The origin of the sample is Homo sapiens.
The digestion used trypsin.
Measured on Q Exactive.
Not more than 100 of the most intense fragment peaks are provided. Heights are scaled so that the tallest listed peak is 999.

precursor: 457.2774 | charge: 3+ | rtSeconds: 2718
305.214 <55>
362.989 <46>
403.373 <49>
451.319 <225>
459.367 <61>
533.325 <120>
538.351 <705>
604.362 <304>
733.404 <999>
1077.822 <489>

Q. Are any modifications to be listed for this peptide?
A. Yes, the following: a TMTpro tag on the N-terminus and a TMTpro tag on K7.

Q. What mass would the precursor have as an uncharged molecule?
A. It comes to 1368.810 Da, via (m/z − 1.00728) × 3.

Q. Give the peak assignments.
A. 451.319 [y1] | 538.351 [y2] | 533.325 [b2] | 604.362 [b3] | 733.404 [b4] | 305.214 [tag ion]

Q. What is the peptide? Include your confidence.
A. {"[+304.2071]-LDAEVSK[+304.2071]": "high"}

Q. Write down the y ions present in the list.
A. y1 and y2.

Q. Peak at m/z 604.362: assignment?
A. It is b3 at m/z 604.362: the first 3 residues (LDA), charge 1+.